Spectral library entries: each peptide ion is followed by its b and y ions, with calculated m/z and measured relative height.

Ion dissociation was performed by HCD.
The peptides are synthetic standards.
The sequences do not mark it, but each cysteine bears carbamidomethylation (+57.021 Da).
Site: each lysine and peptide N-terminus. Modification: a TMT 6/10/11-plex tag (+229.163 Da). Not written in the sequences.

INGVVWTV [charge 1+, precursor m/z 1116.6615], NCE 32
343.254; 22 "b1"
405.213; 1 "y3"
457.297; 18 "b2"
514.319; 35 "b3"
613.387; 100 "b4"
712.456; 82 "b5"
898.535; 25 "b6"
999.582; 14 "b7"

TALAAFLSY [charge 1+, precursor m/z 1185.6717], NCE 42
182.081; 1 "y1"
269.113; 2 "y2"
331.218; 51 "b1"
402.255; 100 "b2"
515.339; 98 "b3"
586.376; 98 "b4"
657.413; 44 "b5"
804.482; 6 "b6"

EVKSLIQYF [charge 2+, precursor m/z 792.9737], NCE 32
166.086; 3 "y1"
329.150; 4 "y2"
359.213; 5 "b1"
451.789; 5 "b4++"
457.208; 2 "y3"
458.281; 3 "b2"
508.331; 26 "b5++"
564.873; 40 "b6++"
628.903; 100 "b7++"
710.434; 40 "b8++"
815.539; 3 "b3"
902.571; 4 "b4"
1015.655; 8 "b5"
1127.666; 3 "y7"
1128.739; 12 "b6"
1226.735; 3 "y8"
1256.798; 4 "b7"

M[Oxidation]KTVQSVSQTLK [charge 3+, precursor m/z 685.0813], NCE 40
367.735; 2 "b2++"
376.276; 100 "y1"
377.206; 3 "b1"
418.259; 7 "b3++"
467.793; 11 "b4++"
489.360; 58 "y2"
531.823; 18 "b5++"
575.339; 21 "b6++"
590.407; 70 "y3"
624.873; 6 "b7++"
668.389; 8 "b8++"
718.466; 25 "y4"
805.498; 86 "y5"
835.511; 4 "b3"
839.019; 13 "y11++"
904.567; 19 "y6"
934.580; 2 "b4"
991.599; 30 "y7"
1062.638; 3 "b5"
1119.657; 15 "y8"
1218.725; 12 "y9"
1319.773; 4 "y10"
1677.961; 6 "b11"